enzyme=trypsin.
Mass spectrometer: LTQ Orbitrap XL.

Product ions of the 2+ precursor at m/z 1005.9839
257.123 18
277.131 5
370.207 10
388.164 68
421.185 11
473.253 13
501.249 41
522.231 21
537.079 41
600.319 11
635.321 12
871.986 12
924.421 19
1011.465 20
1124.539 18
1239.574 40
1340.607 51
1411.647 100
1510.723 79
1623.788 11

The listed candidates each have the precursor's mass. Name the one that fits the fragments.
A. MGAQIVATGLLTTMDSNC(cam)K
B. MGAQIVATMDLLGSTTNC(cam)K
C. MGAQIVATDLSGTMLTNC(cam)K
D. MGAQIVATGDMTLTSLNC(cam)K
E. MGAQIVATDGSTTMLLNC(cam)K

C
Matched fragment ions of the b and y series: 9 for A, 10 for B, 14 for C, 9 for D and 10 for E.

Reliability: 0.99
Assignments:
  1411.647 y13
  1510.723 y14
  388.164 b4
  1340.607 y12
  501.249 b5
  1239.574 y11
  522.231 y4
  1011.465 y9
  924.421 y8
  257.123 GAQ internal
  1124.539 y10
  473.253 a5
  635.321 y5
  1623.788 y15
  421.185 y3
  600.319 b6
  370.207 GAQI internal